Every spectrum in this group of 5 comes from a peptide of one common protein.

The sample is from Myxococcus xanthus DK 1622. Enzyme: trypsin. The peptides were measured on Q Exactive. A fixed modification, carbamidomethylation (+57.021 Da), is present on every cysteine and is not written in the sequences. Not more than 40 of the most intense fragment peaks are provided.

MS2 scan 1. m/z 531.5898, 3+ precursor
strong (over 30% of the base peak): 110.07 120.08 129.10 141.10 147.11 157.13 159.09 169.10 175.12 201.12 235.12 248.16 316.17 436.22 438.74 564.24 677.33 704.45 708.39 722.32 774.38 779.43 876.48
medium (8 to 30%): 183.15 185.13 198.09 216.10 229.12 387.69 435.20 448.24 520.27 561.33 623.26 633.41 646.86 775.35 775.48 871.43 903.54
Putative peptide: SDPHWVPPLEMER
Confidence in the match: 99%
Fragment ions:
110.07  imm(H)
159.09  imm(W)
175.12  y1
387.69  y6^2+
435.20  y3
436.22  y7^2+
520.27  PHWV internal
564.24  y4
623.26  b5
677.33  y5
722.32  b6
774.38  y6
871.43  y7

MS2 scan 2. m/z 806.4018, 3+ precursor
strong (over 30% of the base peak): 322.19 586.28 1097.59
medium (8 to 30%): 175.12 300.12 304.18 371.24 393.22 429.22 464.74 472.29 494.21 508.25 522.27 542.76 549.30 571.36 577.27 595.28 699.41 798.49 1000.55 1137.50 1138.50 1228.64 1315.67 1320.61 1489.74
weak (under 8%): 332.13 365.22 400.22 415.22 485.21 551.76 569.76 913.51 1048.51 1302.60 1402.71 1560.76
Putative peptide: ALHAEPTHASSSMPSDVQVTPVR
Confidence in the match: 99%
Fragment ions:
175.12  y1
300.12  PSD internal
304.18  b3-H2O
322.19  b3
371.24  y3
393.22  b4
429.22  b8^2+
464.74  b9^2+
472.29  y4
508.25  b10^2+
522.27  b5
542.76  b11-H2O^2+
549.30  y10^2+
551.76  b11^2+
571.36  y5
586.28  b12-H2O^2+
595.28  b12^2+
699.41  y6
798.49  y7
913.51  y8
1000.55  y9
1048.51  y20^2+
1097.59  y10
1228.64  y11
1302.60  b13-H2O
1315.67  y12
1320.61  b13
1402.71  y13
1489.74  y14
1560.76  y15

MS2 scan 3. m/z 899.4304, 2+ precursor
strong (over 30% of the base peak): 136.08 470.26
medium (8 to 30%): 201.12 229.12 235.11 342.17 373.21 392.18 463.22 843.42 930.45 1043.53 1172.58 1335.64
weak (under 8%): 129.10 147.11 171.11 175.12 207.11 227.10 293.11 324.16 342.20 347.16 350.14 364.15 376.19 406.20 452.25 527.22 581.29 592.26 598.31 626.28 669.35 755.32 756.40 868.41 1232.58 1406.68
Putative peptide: DLYAYELSSSAQPPEK
Confidence in the match: 99%
Fragment ions:
129.10  y1-H2O
136.08  imm(Y)
147.11  y1
201.12  a2
207.11  YA-CO internal
227.10  PE internal
229.12  b2
235.11  YA internal
293.11  YE internal
324.16  PPE internal
364.15  AYE internal
373.21  y3
392.18  b3
406.20  YEL internal
452.25  y4-H2O
463.22  b4
470.26  y4
527.22  YAYE internal
581.29  y5-NH3
626.28  b5
669.35  y6
755.32  b6
843.42  y8
868.41  b7
930.45  y9
1043.53  y10
1172.58  y11
1335.64  y12
1406.68  y13

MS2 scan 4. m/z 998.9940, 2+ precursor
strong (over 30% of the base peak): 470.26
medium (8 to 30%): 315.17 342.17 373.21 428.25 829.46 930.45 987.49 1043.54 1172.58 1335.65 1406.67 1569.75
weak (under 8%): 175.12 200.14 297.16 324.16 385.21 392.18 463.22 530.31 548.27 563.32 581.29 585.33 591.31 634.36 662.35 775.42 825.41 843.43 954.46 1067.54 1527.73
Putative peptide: AKDLYAYELSSSAQPPEK
Confidence in the match: 99%
Fragment ions:
200.14  b2
297.16  b3-H2O
315.17  b3
324.16  PPE internal
373.21  y3
392.18  DLY internal
428.25  b4
463.22  DLYA internal
470.26  y4
563.32  a5
581.29  y5-NH3
591.31  b5
634.36  a6
662.35  b6
825.41  b7
843.43  y8
930.45  y9
954.46  b8
1043.54  y10
1067.54  b9
1172.58  y11
1335.65  y12
1406.67  y13
1527.73  b14
1569.75  y14

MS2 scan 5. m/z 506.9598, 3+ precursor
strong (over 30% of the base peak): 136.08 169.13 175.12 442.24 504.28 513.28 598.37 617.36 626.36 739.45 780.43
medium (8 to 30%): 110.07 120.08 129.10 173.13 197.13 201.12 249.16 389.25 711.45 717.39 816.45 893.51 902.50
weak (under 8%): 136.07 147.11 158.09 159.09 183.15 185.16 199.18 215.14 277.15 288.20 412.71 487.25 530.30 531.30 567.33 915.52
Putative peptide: RGLDAILYLDTLR
Confidence in the match: 99%
Fragment ions:
136.08  imm(Y)
158.09  y1-NH3
175.12  y1
197.13  TL-H2O internal
215.14  TL internal
249.16  LY-CO internal
277.15  LY internal
288.20  y2
389.25  y3
442.24  b4
487.25  y4-NH3
504.28  y4
513.28  b5
598.37  a6
617.36  y5
626.36  b6
711.45  a7
739.45  b7
780.43  y6
893.51  y7
902.50  b8

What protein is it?
N-acetyltransferase domain-containing protein (MXAN_3747, Q1D5Z4).

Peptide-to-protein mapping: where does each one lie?
ALHAEPTHASSSMPSDVQVTPVR (2-24), SDPHWVPPLEMER (42-54), AKDLYAYELSSSAQPPEK (182-199), DLYAYELSSSAQPPEK (184-199), RGLDAILYLDTLR (334-346).

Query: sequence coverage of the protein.
The peptides cover 67 of the 390 residues, i.e. 17%.